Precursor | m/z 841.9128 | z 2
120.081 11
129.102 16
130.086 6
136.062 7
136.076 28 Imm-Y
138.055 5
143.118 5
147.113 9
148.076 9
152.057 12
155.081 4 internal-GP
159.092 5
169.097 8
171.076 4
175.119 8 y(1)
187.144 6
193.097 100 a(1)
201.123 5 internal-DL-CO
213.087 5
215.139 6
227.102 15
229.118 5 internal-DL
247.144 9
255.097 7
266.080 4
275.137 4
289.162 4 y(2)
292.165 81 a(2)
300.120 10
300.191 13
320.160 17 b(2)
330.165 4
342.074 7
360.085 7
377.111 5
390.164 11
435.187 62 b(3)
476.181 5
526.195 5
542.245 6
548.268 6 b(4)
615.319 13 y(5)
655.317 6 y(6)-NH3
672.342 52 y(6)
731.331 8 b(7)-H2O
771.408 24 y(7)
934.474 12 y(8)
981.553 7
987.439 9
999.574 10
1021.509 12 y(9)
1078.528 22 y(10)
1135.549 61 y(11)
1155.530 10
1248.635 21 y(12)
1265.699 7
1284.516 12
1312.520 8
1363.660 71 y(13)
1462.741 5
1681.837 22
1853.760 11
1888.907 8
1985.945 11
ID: [Carbamidomethyl]-YVDLGGSYVGPTQNR
Reliability: 0.70
Observed mass: 1681.811 Da

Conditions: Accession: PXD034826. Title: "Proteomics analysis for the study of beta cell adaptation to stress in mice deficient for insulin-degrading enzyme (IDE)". Sample origin: Mus musculus. The digestion used trypsin. Acquisition instrument: timsTOF. Where isotope peaks gave a fragment's charge, it was converted to its singly charged m/z.